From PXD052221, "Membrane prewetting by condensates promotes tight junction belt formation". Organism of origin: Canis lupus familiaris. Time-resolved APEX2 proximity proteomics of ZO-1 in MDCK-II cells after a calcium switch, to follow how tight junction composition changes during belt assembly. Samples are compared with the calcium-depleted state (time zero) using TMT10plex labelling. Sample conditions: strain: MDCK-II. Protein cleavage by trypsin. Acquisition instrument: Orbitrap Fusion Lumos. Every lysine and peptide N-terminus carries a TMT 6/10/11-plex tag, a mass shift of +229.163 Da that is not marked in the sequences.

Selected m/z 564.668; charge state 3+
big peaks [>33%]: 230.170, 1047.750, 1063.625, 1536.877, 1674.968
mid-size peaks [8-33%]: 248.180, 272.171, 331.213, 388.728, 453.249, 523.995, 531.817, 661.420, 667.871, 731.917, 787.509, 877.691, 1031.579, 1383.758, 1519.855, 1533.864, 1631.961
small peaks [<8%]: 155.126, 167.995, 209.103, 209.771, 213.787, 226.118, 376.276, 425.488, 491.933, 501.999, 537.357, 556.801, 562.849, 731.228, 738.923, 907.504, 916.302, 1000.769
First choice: AKEEDREK
Reliability: 90%
Formula: C64[13C]12H129N16[15N]3O23; Monoisotopic mass: 1690.9822 Da; Bonds covered: 4 of 7; From protein: Calpastatin (CAST, A0A8C0N720); Position in protein: 552-559; Taxon: Canis lupus; Observed mass: 1690.982 Da
What each peak is: 230.170 whole tag; 331.213 y3++; 376.276 y1; 388.728 y4++; 453.249 y5++; 661.420 y3; 787.509 b3; 1031.579 b5